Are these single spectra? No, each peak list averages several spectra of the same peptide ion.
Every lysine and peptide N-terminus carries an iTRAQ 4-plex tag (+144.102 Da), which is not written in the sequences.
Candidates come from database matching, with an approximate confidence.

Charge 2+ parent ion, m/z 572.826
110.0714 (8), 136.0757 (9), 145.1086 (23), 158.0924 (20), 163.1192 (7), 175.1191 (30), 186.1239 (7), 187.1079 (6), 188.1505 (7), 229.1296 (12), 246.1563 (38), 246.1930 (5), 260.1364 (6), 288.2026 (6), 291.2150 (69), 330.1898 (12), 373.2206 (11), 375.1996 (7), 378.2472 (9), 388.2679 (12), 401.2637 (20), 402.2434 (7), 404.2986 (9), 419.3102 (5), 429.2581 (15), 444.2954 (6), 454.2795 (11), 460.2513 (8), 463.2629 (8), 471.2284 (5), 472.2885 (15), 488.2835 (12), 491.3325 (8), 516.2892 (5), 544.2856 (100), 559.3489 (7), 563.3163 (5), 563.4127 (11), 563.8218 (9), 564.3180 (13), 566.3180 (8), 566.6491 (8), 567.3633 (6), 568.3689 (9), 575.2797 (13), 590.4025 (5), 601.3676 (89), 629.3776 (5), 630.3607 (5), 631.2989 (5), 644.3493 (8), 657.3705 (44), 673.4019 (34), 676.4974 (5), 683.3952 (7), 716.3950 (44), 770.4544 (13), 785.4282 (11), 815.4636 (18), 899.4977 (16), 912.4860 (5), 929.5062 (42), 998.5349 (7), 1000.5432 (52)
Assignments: whole tag (145.1086); y1-NH3 (158.0924); y1 (175.1191); a1 (188.1505); y2-NH3 (229.1296); y2 (246.1563); b2 (330.1898); y3 (375.1996); a3 (401.2637); b3 (429.2581); y4 (488.2835); a4 (516.2892); b4 (544.2856); precursor-H2O++ (563.8218); precursor-NH3++ (564.3180); y5 (601.3676); a5 (629.3776); b5 (657.3705); y6 (716.3950); b6 (770.4544); y7 (815.4636); b7 (899.4977); y8-NH3 (912.4860); y8 (929.5062)
Assignment: ANVDLIEAR
Reliability: 99%
Modified residues: only the fixed ones | Elemental formula: C46[13C]3H85N14[15N]O16 | Explained intensity: 57% | Bond coverage: 8 of 8 | Order taken from the database: none

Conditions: This one is from Plasmodium falciparum. Fragmentation = HCD.